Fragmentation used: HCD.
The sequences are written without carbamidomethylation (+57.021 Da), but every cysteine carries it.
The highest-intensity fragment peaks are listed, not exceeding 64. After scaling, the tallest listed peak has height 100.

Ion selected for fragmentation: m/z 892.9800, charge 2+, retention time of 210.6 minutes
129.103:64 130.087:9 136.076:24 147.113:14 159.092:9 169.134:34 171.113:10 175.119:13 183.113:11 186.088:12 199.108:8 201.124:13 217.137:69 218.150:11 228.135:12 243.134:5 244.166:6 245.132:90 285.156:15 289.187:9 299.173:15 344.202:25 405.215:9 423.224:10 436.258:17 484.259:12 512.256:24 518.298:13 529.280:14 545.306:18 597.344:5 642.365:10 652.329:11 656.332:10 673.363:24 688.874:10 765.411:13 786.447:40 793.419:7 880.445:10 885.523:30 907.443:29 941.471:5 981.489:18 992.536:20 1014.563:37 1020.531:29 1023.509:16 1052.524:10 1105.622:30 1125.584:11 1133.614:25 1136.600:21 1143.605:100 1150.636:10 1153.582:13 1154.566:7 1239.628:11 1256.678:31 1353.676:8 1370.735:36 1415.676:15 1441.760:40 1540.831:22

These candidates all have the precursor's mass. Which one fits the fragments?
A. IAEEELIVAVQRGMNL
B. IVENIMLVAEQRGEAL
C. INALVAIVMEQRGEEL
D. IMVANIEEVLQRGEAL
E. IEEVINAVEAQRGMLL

D fits best. How many b and y ions does each candidate match? 0 for A, 2 for B, 2 for C, 14 for D and 1 for E.

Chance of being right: 98%
Identified fragments:
171.11: internal VA
186.09: internal AN
217.14: a2
228.14: internal NI
243.13: internal IE
245.13: b2
285.16: internal VAN
299.17: internal ANI
344.20: b3
512.26: b5-17
529.28: b5
545.31: y5
642.37: b6
656.33: y6-17
673.36: y6
786.45: y7
885.52: y8
1014.56: y9
1125.58: y10-18
1143.61: y10
1256.68: y11
1370.74: y12
1441.76: y13
1540.83: y14